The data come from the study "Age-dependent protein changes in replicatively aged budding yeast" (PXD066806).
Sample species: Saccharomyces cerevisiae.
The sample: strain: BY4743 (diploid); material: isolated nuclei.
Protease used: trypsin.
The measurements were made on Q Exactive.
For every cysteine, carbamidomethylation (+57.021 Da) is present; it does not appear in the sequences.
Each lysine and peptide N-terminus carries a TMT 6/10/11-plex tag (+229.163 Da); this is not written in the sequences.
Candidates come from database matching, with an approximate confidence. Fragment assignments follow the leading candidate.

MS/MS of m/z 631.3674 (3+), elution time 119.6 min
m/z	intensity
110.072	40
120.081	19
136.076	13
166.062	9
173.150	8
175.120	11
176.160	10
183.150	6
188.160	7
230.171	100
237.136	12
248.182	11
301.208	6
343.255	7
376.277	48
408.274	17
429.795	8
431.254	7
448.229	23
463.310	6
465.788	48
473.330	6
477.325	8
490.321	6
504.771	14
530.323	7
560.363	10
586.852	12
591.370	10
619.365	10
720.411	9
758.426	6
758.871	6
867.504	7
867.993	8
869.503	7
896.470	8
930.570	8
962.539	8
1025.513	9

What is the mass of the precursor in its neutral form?
Subtract 1.00728 from the m/z and multiply the result by 3: 1891.080 Da.

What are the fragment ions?
ion	m/z
y1	376.277
y2	477.325
y3	591.370
y4	720.411
y6	962.539
b3^2	408.274
b4	930.570
b4^2	465.788
b6^2	586.852
intact tag	230.171

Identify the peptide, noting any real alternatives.
1. KLDDLEENTK (0.99)

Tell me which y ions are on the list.
y1, y2, y3, y4 and y6.

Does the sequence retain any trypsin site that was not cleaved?
Yes: after K1 (1 in all).

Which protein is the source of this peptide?
Vacuolar transporter chaperone 3 complex subunit 3 (VTC3, Q02725), residues 77 to 86.